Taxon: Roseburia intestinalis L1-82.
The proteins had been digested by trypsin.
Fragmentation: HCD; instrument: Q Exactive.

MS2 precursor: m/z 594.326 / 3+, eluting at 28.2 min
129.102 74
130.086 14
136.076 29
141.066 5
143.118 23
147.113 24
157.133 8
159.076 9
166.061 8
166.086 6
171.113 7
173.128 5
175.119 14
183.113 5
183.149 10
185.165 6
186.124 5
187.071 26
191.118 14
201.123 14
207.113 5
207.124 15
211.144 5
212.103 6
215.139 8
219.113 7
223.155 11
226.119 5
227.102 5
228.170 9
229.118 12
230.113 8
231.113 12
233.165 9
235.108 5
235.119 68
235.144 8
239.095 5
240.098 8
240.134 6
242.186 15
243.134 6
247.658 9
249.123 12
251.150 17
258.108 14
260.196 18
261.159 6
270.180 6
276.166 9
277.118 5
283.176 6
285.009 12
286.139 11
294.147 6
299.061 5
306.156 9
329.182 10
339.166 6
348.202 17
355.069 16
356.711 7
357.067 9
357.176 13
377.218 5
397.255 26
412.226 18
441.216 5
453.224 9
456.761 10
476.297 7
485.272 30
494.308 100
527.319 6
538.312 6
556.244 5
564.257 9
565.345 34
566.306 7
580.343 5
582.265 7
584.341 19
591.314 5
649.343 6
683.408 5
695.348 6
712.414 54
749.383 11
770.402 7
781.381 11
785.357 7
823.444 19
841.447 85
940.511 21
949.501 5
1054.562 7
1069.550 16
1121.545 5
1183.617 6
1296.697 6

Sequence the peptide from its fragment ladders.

Precursor (3+) at m/z 594.326: neutral mass 1779.956 Da.

y ions in order from the C-terminus, measured from water plus a proton (19.018):
y1 147.113: +128.095 = K
y2 260.196: +113.083 = L/I
y3 397.255: +137.059 = H
y4 494.308: +97.053 = P
y5 565.345: +71.037 = A
y6 712.414: +147.069 = F
y(n) 1054.562: +342.148 = a gap (residues unknown)
y(n) 1183.617: +129.055 = E
y(n) 1296.697: +113.080 = L/I
Gap from the last y ion to MH+: 484.27 = a gap (residues unknown)

Take a proton (1.007) as the start and read the b series from the N-terminus:
b(n) 187.071: +186.064 = a gap consistent with W, or A + D, or E + G
b(n) 258.108: +71.037 = A
b(n) 357.176: +99.068 = V
b(n) 485.272: +128.096 = K
b(n) 841.447: +356.175 = a gap (residues unknown)
b(n) 940.511: +99.064 = V
b(n) 1069.550: +129.039 = E

Joining the ladders at b 841.447 and y 1054.562: 114.04 = possibly N, or G + G

Together the steps give [186.064 Da]AVKLE[114.04 Da]VEFAPHLK, with each open stretch written as its mass. Read L as L or I.

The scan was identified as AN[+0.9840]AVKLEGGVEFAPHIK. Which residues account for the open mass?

AN[+0.9840] accounts for the 186.064 gap (calc. 186.064).
GG accounts for the 114.04 gap (calc. 114.043).
The peptide's calculated mass is 1779.952 Da.

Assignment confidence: firm
Fragment annotation: {"129.102": "y(1)-H2O", "130.086": "y(1)-NH3", "143.118": "internal AV-CO", "147.113": "y(1)", "159.076": "a(2)", "171.113": "internal AV", "187.071": "b(2)", "191.118": "internal FA-CO", "201.123": "internal VE-CO", "207.124": "internal PH-CO", "215.139": "internal LE-CO", "219.113": "internal FA", "223.155": "internal HI-CO", "228.170": "internal VK", "229.118": "internal VE", "230.113": "a(3)", "235.119": "internal PH", "240.098": "b(3)-H2O", "242.186": "y(2)-H2O", "243.134": "internal LE", "247.658": "y(4)^2", "249.123": "internal EF-CO", "251.150": "internal HI", "258.108": "b(3)", "260.196": "y(2)", "277.118": "internal EF", "283.176": "y(5)^2", "286.139": "internal N[+0.9840]AV", "306.156": "internal APH", "329.182": "a(4)", "339.166": "b(4)-H2O", "348.202": "internal PHI", "356.711": "y(6)^2", "357.176": "b(4)", "397.255": "y(3)", "453.224": "internal FAPH", "476.297": "y(4)-H2O", "485.272": "b(5)", "494.308": "y(4)", "565.345": "y(5)", "580.343": "b(6)-H2O", "712.414": "y(6)", "841.447": "b(9)", "940.511": "b(10)", "1054.562": "y(10)", "1069.550": "b(11)", "1183.617": "y(11)", "1296.697": "y(12)"}